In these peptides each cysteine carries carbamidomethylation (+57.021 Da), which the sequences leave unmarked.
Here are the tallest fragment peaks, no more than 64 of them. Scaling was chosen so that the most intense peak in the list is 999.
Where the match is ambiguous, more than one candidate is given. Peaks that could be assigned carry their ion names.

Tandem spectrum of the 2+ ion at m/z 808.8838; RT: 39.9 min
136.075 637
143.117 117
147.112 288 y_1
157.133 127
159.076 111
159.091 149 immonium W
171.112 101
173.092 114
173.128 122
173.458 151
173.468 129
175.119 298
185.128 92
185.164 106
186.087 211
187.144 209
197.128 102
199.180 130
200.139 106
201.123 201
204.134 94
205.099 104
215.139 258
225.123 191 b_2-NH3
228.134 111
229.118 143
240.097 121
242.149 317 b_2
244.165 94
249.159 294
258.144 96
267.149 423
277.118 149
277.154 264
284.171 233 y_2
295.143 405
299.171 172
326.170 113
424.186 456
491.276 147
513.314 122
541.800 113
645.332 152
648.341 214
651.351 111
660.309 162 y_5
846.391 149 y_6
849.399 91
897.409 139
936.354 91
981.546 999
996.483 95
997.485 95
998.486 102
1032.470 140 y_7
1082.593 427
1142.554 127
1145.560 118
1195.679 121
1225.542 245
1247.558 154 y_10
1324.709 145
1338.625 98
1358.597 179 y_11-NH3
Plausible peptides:
1) IQQGSAWWFNDHK	very strong, 99%
Elemental formula: C75H101N21O20; Calculated monoisotopic mass: 1615.7532 Da; Cleavages seen: 7 of 12

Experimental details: Digestion protease: trypsin. Instrument: Orbitrap Fusion (fragmentation by HCD).